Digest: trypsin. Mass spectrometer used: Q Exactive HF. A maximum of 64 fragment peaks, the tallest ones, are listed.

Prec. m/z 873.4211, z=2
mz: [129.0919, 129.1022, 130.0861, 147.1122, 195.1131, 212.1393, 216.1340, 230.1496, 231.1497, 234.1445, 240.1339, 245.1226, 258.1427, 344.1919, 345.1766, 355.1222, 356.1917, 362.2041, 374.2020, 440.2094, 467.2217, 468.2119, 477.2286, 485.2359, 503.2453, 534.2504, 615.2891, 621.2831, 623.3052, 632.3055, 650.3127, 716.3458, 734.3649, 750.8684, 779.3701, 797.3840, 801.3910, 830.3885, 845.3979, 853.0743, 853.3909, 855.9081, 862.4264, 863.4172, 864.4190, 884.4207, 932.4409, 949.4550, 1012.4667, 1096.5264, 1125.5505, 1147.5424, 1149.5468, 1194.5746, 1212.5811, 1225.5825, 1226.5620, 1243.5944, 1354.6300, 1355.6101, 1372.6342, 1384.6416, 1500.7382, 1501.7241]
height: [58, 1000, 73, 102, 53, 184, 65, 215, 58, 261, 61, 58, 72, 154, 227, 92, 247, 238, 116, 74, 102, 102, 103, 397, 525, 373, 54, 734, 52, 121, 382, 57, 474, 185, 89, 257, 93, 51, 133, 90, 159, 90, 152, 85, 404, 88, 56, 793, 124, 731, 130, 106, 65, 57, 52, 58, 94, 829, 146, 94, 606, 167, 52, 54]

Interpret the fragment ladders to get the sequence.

Precursor at m/z 873.4211 and 2+, hence neutral mass 1744.828 Da.

From the C-terminus, the y series, with water plus one proton (19.018) as its origin:
y1 147.1122: +128.0944 = K
y2 234.1445: +87.0323 = S
y3 362.2041: +128.0596 = Q
y4 477.2286: +115.0245 = D
y5 534.2504: +57.0218 = G
y6 621.2831: +87.0327 = S
y7 734.3649: +113.0818 = L/I
y8 862.4264: +128.0615 = Q
y9 949.4550: +87.0286 = S
y10 1096.5264: +147.0714 = F
y11 1243.5944: +147.0680 = F
y12 1372.6342: +129.0398 = E
y13 1500.7382: +128.1040 = K
From the last y ion to the whole peptide (MH+): 245.10 = a gap (could be M + N, in either order)

The b series goes from the N-terminus, and its starting value is a proton (1.007):
b? 374.2020: +373.1947 = an open gap
b? 503.2453: +129.0433 = E
b? 650.3127: +147.0674 = F
b? 797.3840: +147.0713 = F
b? 884.4207: +87.0367 = S
b? 1012.4667: +128.0460 = Q
b? 1125.5505: +113.0838 = L/I
b? 1212.5811: +87.0306 = S
b? 1384.6416: +172.0605 = a gap (could be D + G, in either order)
From the final b ion to the whole peptide (MH+ minus water): 343.18 = an open gap

Putting the steps together: [gap 245.10]KEFFSQLSGDQSK. This is not a full sequence. I and L are not distinguished.

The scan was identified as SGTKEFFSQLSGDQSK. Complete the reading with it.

245.10 = SGT (calculated 245.101)
Total: 1744.827 Da calculated, 1744.828 Da from the precursor.

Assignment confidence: 99%
Marked peaks: 129.1022 y1-H2O, 130.0861 y1-NH3, 147.1122 y1, 212.1393 int. TK-H2O, 216.1340 y2-H2O, 230.1496 int. TK, 234.1445 y2, 240.1339 int. KE-H2O, 258.1427 int. KE, 344.1919 y3-H2O, 345.1766 y3-NH3, 356.1917 b4-H2O, 362.2041 y3, 374.2020 b4, 477.2286 y4, 485.2359 b5-H2O, 503.2453 b5, 534.2504 y5, 621.2831 y6, 632.3055 b6-H2O, 650.3127 b6, 734.3649 y7, 750.8684 y13 2+, 779.3701 b7-H2O, 797.3840 b7, 801.3910 y14 2+, 845.3979 y8-NH3, 862.4264 y8, 864.4190 precursor-H2O 2+, 884.4207 b8, 949.4550 y9, 1012.4667 b9, 1096.5264 y10, 1125.5505 b10, 1194.5746 b11-H2O, 1212.5811 b11, 1225.5825 y11-H2O, 1226.5620 y11-NH3, 1243.5944 y11, 1354.6300 y12-H2O, 1355.6101 y12-NH3, 1372.6342 y12, 1384.6416 b13, 1500.7382 y13